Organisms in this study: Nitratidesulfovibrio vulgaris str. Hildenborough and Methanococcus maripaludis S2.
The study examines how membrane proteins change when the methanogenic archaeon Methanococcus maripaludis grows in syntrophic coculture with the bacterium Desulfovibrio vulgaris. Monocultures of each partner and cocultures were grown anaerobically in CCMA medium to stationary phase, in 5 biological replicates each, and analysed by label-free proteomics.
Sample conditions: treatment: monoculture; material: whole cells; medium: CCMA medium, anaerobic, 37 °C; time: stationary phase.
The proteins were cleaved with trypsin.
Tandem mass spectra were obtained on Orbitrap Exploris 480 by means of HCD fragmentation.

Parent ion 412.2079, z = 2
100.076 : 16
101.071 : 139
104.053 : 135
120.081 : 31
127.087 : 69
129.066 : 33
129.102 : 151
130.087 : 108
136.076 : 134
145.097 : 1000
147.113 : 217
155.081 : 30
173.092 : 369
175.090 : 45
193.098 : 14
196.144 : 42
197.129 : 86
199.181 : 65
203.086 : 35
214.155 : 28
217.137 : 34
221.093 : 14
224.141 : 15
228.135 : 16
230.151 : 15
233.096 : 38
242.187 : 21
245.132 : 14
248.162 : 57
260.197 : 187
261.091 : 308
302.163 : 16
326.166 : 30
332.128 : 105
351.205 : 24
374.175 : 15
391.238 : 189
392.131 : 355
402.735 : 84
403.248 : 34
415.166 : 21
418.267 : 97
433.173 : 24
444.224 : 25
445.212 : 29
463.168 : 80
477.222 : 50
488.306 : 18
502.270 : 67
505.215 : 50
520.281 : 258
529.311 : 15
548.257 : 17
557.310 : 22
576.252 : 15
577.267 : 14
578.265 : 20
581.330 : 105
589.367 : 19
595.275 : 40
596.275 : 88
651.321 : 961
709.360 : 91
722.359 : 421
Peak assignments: 147.113 [y1 +K] | 260.197 [y2 +I] | 391.238 [y3 +M] | 520.281 [y4 +E] | 651.321 [y5 +M] | 326.166 [y5++] | 722.359 [y6 +A] | 173.092 [b2 +TA] | 433.173 [b4 +ME] | 129.102 [y1-H2O] | 130.087 [y1-NH3] | 242.187 [y2-H2O] | 502.270 [y4-H2O] | 155.081 [b2-H2O] | 415.166 [b4-H2O] | 145.097 [a2] | 175.090 [internal AM-CO] | 203.086 [internal AM] | 217.137 [internal MI-CO] | 233.096 [internal ME-CO] | 245.132 [internal MI] | 261.091 [internal ME] | 332.128 [internal AME] | 374.175 [internal EMI] | 392.131 [internal MEM] | 463.168 [internal AMEM] | 505.215 [internal MEMI] | 104.053 [Imm-M]
Best hit: TAMEMIK
Estimated probability: 99%
Monoisotopic mass: 822.3979 Da
Share of listed intensity explained: 77%
Cleavages seen: 6 of 6
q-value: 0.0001
Source protein: F420-dependent formate dehydrogenase 1 subunit beta (fdhB1, Q6LXQ2)
Residues: 132-138
Species: Methanococcus maripaludis
Precursor neutral mass: 822.401 Da